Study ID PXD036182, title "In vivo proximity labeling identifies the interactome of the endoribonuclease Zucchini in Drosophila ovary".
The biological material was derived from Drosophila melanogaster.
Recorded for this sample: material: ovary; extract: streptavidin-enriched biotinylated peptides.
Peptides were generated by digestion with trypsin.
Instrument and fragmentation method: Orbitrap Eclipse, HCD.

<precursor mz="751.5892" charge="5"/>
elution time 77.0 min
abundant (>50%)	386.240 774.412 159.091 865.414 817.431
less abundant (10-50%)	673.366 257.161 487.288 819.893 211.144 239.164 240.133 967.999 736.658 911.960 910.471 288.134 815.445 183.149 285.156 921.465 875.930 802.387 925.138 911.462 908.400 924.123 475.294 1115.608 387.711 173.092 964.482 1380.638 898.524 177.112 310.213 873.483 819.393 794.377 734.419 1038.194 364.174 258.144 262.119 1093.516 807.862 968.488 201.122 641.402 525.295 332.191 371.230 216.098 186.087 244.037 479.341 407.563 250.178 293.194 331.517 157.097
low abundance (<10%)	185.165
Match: [Carbamidomethyl]-NIIHGSDAVESAEKEIALWFNEKELVTWTPAAK
Certainty: low, 55%
Lower-ranked matches: NIIH[Carbamidomethyl]GSDAVESAEKEIALWFNEKELVTWTPAAK [very low, 5%]; something else [low, 40%]
Neutral mass: 3752.910 Da
Peak labels for the first candidate: y4 = 386.240 | y5 = 487.288 | y6 = 673.366 | y7 = 774.412 | y7^2 = 387.711 | y8 = 873.483 | y10 = 1115.608 | y14^2 = 817.431 | y15^2 = 910.471 | b2 = 285.156 | b7 = 794.377 | b8 = 865.414 | b9 = 964.482 | b10 = 1093.516 | b13 = 1380.638 | b15^2 = 819.393 | b16^2 = 875.930 | b18^2 = 967.999 | y2-NH3 = 201.122 | a2 = 257.161 | int PAA = 240.133 | int EK = 258.144 | int FN = 262.119 | int TW = 288.134 | int KEI = 371.230 | Imm-W = 159.091